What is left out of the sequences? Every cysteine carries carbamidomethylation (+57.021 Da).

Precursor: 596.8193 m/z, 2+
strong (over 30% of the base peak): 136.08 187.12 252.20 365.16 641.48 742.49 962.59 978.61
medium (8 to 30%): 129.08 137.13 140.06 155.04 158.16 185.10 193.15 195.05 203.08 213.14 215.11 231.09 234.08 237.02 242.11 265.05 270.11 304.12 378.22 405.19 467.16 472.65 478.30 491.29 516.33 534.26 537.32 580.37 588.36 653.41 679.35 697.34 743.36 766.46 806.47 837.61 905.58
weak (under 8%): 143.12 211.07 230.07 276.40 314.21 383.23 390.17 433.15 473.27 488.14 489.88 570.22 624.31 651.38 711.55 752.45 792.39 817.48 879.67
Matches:
1. ETGYTYILPK(+8.01), probability 99%
Mods: a heavy SILAC label on K10
Elemental formula: C50[13C]6H85N9[15N]2O17
Error: -2.2 ppm
Matched intensity: 47%
Backbone bonds with an ion: 8 of 9
From protein: Pre-mRNA-processing-splicing factor 8 (PRPF8, Q6P2Q9)
Position in protein: 2099-2108
Organism: Homo sapiens
Stretches of unproven order: E1-T2
Fragment annotation: {"136.08": "imm Y", "155.04": "y1", "203.08": "a2", "213.14": "b2-H2O", "231.09": "b2", "252.20": "y2", "270.11": "b3-H2O", "365.16": "y3", "433.15": "b4-H2O", "478.30": "y4", "534.26": "b5-H2O", "641.48": "y5", "697.34": "b6-H2O", "742.49": "y6", "743.36": "y6 isotope", "905.58": "y7", "962.59": "y8"}

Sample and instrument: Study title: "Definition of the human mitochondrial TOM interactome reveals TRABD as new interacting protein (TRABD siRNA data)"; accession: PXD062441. The sample was obtained from Homo sapiens. Experimental condition: strain: HEK293 Flp-In T-REx; material: whole cell lysate; medium: SILAC DMEM high glucose with 10% dialyzed FBS; time: 72 h after siRNA transfection; silac mix: TRABD siRNA versus non-targeting siRNA. The protease here was trypsin. Instrument: Orbitrap Ascend, HCD. MS2 resolution: low (0.5 m/z tolerance).